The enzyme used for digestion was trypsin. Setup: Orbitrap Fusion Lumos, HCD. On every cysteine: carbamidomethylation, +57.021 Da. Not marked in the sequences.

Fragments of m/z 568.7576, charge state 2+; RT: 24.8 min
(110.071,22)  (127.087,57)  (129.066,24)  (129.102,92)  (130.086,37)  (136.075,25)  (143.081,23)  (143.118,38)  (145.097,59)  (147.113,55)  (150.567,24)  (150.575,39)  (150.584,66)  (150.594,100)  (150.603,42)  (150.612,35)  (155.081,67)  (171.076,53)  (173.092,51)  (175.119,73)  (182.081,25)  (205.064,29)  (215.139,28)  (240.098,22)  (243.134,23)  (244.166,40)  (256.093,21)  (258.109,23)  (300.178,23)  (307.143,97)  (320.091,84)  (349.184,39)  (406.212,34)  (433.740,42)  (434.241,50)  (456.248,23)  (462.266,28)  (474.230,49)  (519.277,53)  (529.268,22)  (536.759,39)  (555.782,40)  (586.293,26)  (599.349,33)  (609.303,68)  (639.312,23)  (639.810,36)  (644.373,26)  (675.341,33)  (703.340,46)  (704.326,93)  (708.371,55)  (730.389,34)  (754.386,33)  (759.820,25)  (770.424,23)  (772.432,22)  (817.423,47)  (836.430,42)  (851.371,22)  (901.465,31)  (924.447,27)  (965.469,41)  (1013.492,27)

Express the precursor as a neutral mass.
That works out to 1135.501 Da: (m/z − 1.00728) × 2.

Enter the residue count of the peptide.
A total of 11 residues.

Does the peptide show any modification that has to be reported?
Yes, it carries oxidation on M1.

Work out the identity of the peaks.
129.102: y1-H2O; 130.086: y1-NH3; 147.113: y1; 205.064: b2; 256.093: b3-CH4SO; 307.143: y2; 320.091: b3; 406.212: y3; 536.759: precursor-CH4SO^2; 730.389: y7; 817.423: y8

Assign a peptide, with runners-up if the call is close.
* M[Oxidation]GDSGGPLVCK (firm, 99%)

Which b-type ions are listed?
b2 and b3.

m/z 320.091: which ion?
m/z 320.091, ion b3, the first 3 residues (MGD), charge 1+.

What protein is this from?
Chymotrypsinogen A (P00766, Bos taurus), residues 192 to 202.